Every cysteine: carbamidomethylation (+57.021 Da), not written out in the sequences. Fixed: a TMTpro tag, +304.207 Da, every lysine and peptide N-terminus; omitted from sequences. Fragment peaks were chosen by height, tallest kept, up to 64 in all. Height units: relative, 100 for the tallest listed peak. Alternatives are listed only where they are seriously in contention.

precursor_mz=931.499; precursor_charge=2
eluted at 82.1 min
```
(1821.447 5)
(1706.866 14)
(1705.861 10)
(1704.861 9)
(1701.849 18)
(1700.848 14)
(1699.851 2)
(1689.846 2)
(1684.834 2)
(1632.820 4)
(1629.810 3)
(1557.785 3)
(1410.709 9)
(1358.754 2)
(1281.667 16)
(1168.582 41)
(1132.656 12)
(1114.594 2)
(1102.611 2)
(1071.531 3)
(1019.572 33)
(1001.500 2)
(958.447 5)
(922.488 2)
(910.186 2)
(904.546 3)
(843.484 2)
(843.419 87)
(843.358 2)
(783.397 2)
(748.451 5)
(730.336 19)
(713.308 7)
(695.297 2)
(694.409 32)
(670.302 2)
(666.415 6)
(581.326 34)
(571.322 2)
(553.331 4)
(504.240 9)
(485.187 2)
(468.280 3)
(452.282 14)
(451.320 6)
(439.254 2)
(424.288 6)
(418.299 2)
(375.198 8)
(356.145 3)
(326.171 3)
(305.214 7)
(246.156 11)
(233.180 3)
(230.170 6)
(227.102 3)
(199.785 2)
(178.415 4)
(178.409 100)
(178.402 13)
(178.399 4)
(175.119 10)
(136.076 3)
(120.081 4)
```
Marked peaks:
  175.119 y1 +R
  246.156 y2 +A
  375.198 y3 +E
  504.240 y4 +E
  730.336 y6 +PE
  843.419 y7 +I
  958.447 y8 +D
  1071.531 y9 +L
  1168.582 y10 +P
  1281.667 y11 +L
  1410.709 y12 +E
  452.282 b1 +F
  581.326 b2 +E
  694.409 b3 +L
  904.546 b5 +PL
  1019.572 b6 +D
  1132.656 b7 +I
  1358.754 b9 +PE
  713.308 y6-NH3
  424.288 a1
  553.331 a2
  666.415 a3
  922.488 p-H2O++
  227.102 internal-PE
  326.171 internal-PLD
  356.145 internal-PEE
  439.254 internal-LPLD
  485.187 internal-PEEE
  120.081 Imm-F
  305.214 intact tag
Call: FELPLDIPEEEAR [99%]
PTMs: only the fixed ones; Molecular formula: C78[13C]7H133N17[15N]2O27; Matched intensity: 61%; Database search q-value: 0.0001; From protein: Protein unc-13 homolog A (UNC13A, Q9UPW8); Protein positions: 127-139; Neutral mass: 1860.983 Da; Residues the ladder does not order: P8-E9

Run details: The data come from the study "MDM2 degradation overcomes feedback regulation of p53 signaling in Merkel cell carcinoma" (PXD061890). Organism(s): Homo sapiens. Digest: trypsin. The peptide ions were fragmented by HCD; the mass spectrometer was Orbitrap Fusion Lumos.